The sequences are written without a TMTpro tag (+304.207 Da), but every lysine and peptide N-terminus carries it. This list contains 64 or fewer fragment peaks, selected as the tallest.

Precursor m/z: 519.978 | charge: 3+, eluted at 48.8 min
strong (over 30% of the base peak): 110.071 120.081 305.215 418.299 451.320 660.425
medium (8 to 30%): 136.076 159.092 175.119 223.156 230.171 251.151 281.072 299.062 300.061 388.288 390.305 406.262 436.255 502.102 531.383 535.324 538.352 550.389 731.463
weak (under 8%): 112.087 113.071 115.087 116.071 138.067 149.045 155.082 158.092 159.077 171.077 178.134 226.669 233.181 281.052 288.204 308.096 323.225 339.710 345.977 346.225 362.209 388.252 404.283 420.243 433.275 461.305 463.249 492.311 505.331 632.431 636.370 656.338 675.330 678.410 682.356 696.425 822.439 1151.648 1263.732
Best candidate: LLEAMGTSK
Confidence: confident
Modified residues: only the fixed ones
Calculated mass: 1556.9093 Da
Matched intensity: 33%
Bond coverage: 7 of 8
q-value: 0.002
Peak annotations:
451.320: y1
305.215: cleaved tag
418.299: b1
660.425: b3
731.463: b4
538.352: y2
531.383: b2
390.305: a1
696.425: y4
339.710: y4-H2O^2+
632.431: a3
678.410: y4-H2O

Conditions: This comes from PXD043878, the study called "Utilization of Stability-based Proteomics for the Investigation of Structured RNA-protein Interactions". The sample was sourced from Homo sapiens. Sample conditions: strain: LNCaP; material: nuclear lysate. The digest was prepared with trypsin. The fragmentation method was HCD, and the measurements were made on Orbitrap Exploris 480.